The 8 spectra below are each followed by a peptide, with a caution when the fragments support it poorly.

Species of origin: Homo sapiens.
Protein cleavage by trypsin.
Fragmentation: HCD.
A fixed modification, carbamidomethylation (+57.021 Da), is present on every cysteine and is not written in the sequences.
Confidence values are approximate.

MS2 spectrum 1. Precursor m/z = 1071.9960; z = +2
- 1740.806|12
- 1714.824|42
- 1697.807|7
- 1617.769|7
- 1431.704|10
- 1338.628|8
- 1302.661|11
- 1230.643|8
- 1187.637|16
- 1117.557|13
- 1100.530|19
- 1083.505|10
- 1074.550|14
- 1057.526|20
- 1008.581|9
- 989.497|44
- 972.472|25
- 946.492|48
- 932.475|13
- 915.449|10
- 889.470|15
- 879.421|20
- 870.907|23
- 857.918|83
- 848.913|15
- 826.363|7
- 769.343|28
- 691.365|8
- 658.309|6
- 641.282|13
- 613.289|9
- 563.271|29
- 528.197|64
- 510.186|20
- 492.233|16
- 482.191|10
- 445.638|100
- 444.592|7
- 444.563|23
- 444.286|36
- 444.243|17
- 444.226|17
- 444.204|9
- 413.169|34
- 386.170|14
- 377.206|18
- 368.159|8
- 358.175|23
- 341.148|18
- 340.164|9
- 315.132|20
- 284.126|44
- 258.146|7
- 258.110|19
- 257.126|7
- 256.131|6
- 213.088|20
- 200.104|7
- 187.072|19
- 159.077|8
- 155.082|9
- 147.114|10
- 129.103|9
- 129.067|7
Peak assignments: 147.114 -> y1, 377.206 -> y3, 492.233 -> y4, 563.271 -> y5, 691.365 -> y6, 889.470 -> y8, 946.492 -> y9, 1074.550 -> y10, 1187.637 -> y11, 1302.661 -> y12, 1431.704 -> y13, 1617.769 -> y15, 1714.824 -> y16, 857.918 -> y16++, 129.103 -> y1-H2O, 258.146 -> y2-H2O, 1057.526 -> y10-NH3, 1697.807 -> y16-NH3, 848.913 -> y16-H2O++, 200.104 -> internal AGA, 256.131 -> internal GPT, 258.110 -> internal EAG, 284.126 -> internal PGE, 413.169 -> internal PGEE, 528.197 -> internal PGEED, 641.282 -> internal PGEEDI
Call: [Carbamyl]-GEAGAPGEEDIQGPTKADTEK
Posterior probability: 95%
Alternatives: none
Bonds covered: 13 of 20

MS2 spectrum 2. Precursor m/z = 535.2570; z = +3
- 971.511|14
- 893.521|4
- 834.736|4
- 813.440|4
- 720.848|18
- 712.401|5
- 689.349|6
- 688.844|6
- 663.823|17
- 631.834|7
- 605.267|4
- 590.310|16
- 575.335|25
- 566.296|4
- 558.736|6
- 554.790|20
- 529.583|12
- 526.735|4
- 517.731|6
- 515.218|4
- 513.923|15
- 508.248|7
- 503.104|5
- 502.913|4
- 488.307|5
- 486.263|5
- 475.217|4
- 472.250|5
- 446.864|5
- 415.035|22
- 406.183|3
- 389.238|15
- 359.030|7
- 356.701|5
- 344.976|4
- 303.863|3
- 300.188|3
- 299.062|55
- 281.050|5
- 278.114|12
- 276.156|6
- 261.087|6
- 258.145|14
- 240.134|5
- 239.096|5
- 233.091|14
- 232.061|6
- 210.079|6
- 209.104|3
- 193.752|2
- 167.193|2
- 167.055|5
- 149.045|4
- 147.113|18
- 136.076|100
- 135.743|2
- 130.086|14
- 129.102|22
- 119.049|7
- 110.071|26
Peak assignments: 147.113 -> y1, 276.156 -> y2, 389.238 -> y3, 488.307 -> y4, 575.335 -> y5, 712.401 -> y6, 356.701 -> y6++, 813.440 -> y7, 971.511 -> y9, 486.263 -> y9++, 554.790 -> y10++, 590.310 -> y11++, 663.823 -> y12++, 720.848 -> y13++, 278.114 -> b2, 515.218 -> b9++, 558.736 -> b10++, 129.102 -> y1-H2O, 130.086 -> y1-NH3, 258.145 -> y2-H2O, 688.844 -> y13-CH4SO++, 261.087 -> b2-NH3, 513.923 -> parent-CH4SO+++, 529.583 -> parent-NH3+++, 209.104 -> internal AH, 110.071 -> imm(H), 136.076 -> imm(Y), 689.349 -> y13-CH4SO++ 13C
Call: YNM[Oxidation]AHSATHSVIEK
Posterior probability: 99%
Alternatives: none
Bonds covered: 12 of 13

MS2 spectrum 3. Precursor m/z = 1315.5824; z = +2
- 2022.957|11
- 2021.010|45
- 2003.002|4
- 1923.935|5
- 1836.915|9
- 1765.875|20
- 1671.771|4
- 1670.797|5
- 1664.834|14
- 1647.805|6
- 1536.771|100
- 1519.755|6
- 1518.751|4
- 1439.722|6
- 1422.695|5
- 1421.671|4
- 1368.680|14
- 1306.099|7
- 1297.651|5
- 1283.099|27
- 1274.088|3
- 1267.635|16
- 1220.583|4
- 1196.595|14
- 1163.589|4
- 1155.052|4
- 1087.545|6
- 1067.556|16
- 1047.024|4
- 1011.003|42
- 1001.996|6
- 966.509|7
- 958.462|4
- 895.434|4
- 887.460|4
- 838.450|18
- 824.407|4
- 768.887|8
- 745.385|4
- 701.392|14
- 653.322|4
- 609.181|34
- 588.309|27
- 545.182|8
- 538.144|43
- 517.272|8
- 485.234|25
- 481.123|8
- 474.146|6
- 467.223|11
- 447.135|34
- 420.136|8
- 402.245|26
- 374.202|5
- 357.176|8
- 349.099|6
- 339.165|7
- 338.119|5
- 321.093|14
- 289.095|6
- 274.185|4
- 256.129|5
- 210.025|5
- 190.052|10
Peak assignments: 274.185 -> y2, 402.245 -> y3, 517.272 -> y4, 588.309 -> y5, 701.392 -> y6, 838.450 -> y7, 966.509 -> y8, 1067.556 -> y9, 1196.595 -> y10, 1267.635 -> y11, 1368.680 -> y12, 1439.722 -> y13, 1536.771 -> y14, 768.887 -> y14++, 1664.834 -> y15, 1765.875 -> y16, 1836.915 -> y17, 1923.935 -> y18, 2021.010 -> y19, 1011.003 -> y19++, 1155.052 -> y22++, 1422.695 -> y13-NH3, 1518.751 -> y14-H2O, 1519.755 -> y14-NH3, 1647.805 -> y15-NH3, 824.407 -> y15-NH3++, 2003.002 -> y19-H2O, 1001.996 -> y19-H2O++, 256.129 -> internal APS, 289.095 -> internal CGA, 357.176 -> internal PSAT, 485.234 -> internal PSATQ
Call: [Carbamyl]-MM[Oxidation]CGAPSATQPATAETQHIADQVR
Posterior probability: 55%
Alternatives: [Carbamyl]-M[Oxidation]MCGAPSATQPATAETQHIADQVR - 35%

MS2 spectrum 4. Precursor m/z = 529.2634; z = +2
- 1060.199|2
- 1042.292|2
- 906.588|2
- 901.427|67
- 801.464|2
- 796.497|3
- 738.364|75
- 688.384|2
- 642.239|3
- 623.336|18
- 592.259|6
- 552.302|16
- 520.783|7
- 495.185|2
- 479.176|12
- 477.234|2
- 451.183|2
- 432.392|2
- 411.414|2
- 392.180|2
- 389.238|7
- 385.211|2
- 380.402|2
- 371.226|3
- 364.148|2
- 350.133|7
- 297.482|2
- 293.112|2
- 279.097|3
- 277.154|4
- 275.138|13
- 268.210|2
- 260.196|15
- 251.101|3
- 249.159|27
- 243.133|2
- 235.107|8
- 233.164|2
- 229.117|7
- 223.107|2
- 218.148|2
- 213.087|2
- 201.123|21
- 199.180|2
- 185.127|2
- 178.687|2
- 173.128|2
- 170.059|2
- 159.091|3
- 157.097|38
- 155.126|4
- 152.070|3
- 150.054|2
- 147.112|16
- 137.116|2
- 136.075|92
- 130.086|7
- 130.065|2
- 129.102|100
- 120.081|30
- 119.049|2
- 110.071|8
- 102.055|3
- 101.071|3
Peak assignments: 147.112 -> y1, 260.196 -> y2, 389.238 -> y3, 552.302 -> y4, 623.336 -> y5, 738.364 -> y6, 901.427 -> y7, 157.097 -> b1, 130.086 -> y1-NH3, 371.226 -> y3-H2O, 129.102 -> a1, 235.107 -> internal AY, 243.133 -> internal EL, 251.101 -> internal YD-CO, 279.097 -> internal YD, 293.112 -> internal YE, 350.133 -> internal YDA, 364.148 -> internal AYE, 477.234 -> internal AYEL, 479.176 -> internal DAYE, 102.055 -> imm(E), 136.075 -> imm(Y)
Call: [Carbamyl]-LYDAYELK
Posterior probability: 99%
Alternatives: none
Bonds covered: 7 of 7

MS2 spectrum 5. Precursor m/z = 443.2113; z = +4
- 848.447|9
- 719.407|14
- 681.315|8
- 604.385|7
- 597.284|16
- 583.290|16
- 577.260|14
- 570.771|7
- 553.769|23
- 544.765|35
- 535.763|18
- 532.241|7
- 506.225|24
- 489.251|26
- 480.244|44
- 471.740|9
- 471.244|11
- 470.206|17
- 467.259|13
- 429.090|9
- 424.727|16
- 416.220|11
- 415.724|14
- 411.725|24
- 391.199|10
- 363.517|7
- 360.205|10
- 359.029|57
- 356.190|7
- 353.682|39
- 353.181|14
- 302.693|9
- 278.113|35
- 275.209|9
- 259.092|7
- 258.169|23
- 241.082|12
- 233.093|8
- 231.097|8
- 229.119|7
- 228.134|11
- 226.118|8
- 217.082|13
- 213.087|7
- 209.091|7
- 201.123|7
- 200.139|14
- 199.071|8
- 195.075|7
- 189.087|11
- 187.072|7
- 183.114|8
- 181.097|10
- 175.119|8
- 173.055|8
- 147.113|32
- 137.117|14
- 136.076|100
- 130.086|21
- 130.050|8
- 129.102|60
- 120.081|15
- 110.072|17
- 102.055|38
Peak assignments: 147.113 -> y1, 275.209 -> y2, 604.385 -> y5, 302.693 -> y5++, 719.407 -> y6, 360.205 -> y6++, 848.447 -> y7, 424.727 -> y7++, 489.251 -> y8++, 553.769 -> y9++, 597.284 -> y10++, 278.113 -> b2, 391.199 -> b3, 506.225 -> b4, 577.260 -> b5, 129.102 -> y1-H2O, 130.086 -> y1-NH3, 415.724 -> y7-H2O++, 416.220 -> y7-NH3++, 480.244 -> y8-H2O++, 544.765 -> y9-H2O++, 681.315 -> y12-H2O++, 187.072 -> internal DA, 189.087 -> internal SE-CO, 199.071 -> internal SE-H2O, 200.139 -> internal NL-CO, 201.123 -> internal LD-CO, 217.082 -> internal SE, 228.134 -> internal NL, 229.119 -> internal LD, 231.097 -> internal EE-CO, 241.082 -> internal EE-H2O, 259.092 -> internal EE, 102.055 -> imm(E), 136.076 -> imm(Y)
Call: YNLDASEEEDSNKKK
Posterior probability: 99%
Alternatives: none
Bonds covered: 11 of 14

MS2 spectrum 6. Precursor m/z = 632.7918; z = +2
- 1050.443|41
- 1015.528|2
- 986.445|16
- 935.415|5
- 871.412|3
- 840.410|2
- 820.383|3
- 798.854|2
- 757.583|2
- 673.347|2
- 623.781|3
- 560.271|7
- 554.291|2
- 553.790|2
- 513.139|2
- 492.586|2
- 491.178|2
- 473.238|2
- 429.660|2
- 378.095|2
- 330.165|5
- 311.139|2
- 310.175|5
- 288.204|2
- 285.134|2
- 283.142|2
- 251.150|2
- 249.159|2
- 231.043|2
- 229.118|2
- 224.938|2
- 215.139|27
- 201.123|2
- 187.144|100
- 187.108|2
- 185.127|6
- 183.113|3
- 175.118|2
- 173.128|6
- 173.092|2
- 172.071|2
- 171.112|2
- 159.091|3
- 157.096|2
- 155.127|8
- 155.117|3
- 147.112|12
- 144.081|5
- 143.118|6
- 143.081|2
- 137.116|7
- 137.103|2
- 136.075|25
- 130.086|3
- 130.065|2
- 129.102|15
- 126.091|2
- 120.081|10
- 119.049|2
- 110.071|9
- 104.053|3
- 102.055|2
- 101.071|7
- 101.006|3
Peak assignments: 147.112 -> y1, 310.175 -> y2, 473.238 -> y3, 560.271 -> y4, 673.347 -> y5, 820.383 -> y6, 935.415 -> y7, 1050.443 -> y8, 215.139 -> b2, 330.165 -> b3, 129.102 -> y1-H2O, 130.086 -> y1-NH3, 871.412 -> y7-CH4SO, 986.445 -> y8-CH4SO, 187.144 -> a2, 623.781 -> parent-H2O++, 173.128 -> internal IS-CO, 183.113 -> internal IS-H2O, 201.123 -> internal IS, 229.118 -> internal LD, 378.095 -> internal DDM[Oxidation], 491.178 -> internal LDDM[Oxidation], 104.053 -> imm(M), 136.075 -> imm(Y)
Call: TLDDM[Oxidation]ISYYK
Posterior probability: 99%
Alternatives: none
Bonds covered: 8 of 9

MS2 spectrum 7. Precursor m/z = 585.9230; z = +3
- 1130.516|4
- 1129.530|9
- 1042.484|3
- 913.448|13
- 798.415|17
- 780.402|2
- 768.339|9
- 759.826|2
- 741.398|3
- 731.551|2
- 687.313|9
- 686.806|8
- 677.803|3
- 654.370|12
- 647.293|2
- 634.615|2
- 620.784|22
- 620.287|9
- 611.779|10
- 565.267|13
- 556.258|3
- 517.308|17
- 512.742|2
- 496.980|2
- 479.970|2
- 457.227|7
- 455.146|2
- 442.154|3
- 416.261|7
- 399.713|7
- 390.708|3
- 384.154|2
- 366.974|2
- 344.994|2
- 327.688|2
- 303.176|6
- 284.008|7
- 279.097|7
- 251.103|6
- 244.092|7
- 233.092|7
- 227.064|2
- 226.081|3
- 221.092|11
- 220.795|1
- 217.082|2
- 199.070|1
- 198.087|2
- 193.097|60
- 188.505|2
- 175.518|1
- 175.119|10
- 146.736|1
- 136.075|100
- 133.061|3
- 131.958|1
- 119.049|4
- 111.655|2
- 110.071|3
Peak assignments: 175.119 -> y1, 303.176 -> y2, 416.261 -> y3, 517.308 -> y4, 654.370 -> y5, 327.688 -> y5++, 741.398 -> y6, 798.415 -> y7, 399.713 -> y7++, 913.448 -> y8, 457.227 -> y8++, 1042.484 -> y9, 1129.530 -> y10, 565.267 -> y10++, 686.806 -> y12++, 768.339 -> y13++, 221.092 -> b2, 384.154 -> b3, 780.402 -> y7-H2O, 390.708 -> y7-H2O++, 512.742 -> y9-H2O++, 556.258 -> y10-H2O++, 620.287 -> y11-H2O++, 620.784 -> y11-NH3++, 677.803 -> y12-H2O++, 759.826 -> y13-NH3++, 193.097 -> a2, 199.070 -> internal SE-H2O, 217.082 -> internal SE, 244.092 -> internal N[Deamidated]Q, 251.103 -> internal YN[Deamidated]-CO, 279.097 -> internal YN[Deamidated], 110.071 -> imm(H), 136.075 -> imm(Y), 687.313 -> y12++ 13C
Call: GYYN[Deamidated]QSEDGSHTLQR
Posterior probability: 60%
Alternatives: GYYNQ[Deamidated]SEDGSHTLQR - 40%

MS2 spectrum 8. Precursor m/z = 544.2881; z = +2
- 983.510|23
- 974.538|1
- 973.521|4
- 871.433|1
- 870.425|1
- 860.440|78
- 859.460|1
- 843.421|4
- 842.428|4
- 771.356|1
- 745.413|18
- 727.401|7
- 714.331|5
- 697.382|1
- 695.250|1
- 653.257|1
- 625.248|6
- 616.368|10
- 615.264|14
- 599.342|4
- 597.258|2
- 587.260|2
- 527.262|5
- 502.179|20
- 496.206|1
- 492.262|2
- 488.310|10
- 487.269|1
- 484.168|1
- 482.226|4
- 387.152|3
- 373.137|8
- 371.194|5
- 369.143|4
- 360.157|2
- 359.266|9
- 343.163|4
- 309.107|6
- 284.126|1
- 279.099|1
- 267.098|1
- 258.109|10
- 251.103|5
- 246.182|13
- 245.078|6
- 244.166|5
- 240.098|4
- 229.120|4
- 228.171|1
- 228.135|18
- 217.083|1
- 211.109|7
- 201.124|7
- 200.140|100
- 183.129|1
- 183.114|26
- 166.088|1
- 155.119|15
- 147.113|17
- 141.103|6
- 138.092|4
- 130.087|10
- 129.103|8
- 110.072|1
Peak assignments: 147.113 -> y1, 246.182 -> y2, 359.266 -> y3, 488.310 -> y4, 616.368 -> y5, 745.413 -> y6, 860.440 -> y7, 973.521 -> y8, 487.269 -> y8++, 228.135 -> b2, 343.163 -> b3, 129.103 -> y1-H2O, 130.087 -> y1-NH3, 228.171 -> y2-H2O, 599.342 -> y5-NH3, 727.401 -> y6-H2O, 842.428 -> y7-H2O, 843.421 -> y7-NH3, 211.109 -> b2-NH3, 200.140 -> a2, 201.124 -> internal LD-CO, 217.083 -> internal DQ[Deamidated]-CO, 229.120 -> internal LD, 245.078 -> internal DQ[Deamidated], 258.109 -> internal Q[Deamidated]Q, 369.143 -> internal Q[Deamidated]QE-H2O, 371.194 -> internal QEL, 373.137 -> internal DQ[Deamidated]Q, 387.152 -> internal Q[Deamidated]QE, 502.179 -> internal DQ[Deamidated]QE
Call: NLDQ[Deamidated]QELVK
Posterior probability: 98%
Alternatives: none
Bonds covered: 8 of 8